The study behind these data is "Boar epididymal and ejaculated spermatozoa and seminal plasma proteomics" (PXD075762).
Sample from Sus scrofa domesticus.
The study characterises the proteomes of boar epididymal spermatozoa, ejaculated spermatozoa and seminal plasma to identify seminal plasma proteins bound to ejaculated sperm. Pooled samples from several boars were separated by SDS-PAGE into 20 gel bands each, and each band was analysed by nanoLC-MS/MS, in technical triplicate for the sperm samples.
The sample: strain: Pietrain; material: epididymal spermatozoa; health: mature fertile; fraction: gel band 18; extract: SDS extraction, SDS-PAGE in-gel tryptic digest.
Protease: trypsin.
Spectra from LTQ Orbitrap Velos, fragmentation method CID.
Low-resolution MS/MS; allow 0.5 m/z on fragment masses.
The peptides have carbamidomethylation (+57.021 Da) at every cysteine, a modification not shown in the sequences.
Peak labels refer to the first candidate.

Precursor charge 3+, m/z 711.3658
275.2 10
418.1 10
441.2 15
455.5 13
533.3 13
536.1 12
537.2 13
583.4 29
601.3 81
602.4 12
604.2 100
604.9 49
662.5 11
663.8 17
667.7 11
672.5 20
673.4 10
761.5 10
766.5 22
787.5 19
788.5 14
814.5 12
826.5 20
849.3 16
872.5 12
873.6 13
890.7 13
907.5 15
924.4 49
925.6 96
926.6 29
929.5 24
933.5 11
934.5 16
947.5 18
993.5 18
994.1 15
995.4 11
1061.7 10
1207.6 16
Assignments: y2+ 275.2; b5+ 583.4; y5+ 601.3; y5+ M+1 602.4; y10++ 604.2; y6+ 672.5; b13++ or y13-H2O++ 766.5; y7+ 787.5; b7+ 826.5; b8-H2O+ 907.5; b8+ 925.6; b8+ M+1 926.6; b16++ or y8-H2O+ 929.5; y8+ 947.5; b17++ or y17-H2O++ 993.5; y10+ 1207.6
Peptide: KDLLIENVPYCDAPTQKQ
Estimated probability: 0.90
Close rivals: none in contention
Mods: only the fixed ones
Calculated monoisotopic mass: 2131.0620 Da
Precursor error: +6.4 ppm
Neutral mass: 2131.076 Da
Order not shown by the fragments: K1-I5, E6-N7, P9-Y10, P14-Q16, K17-Q18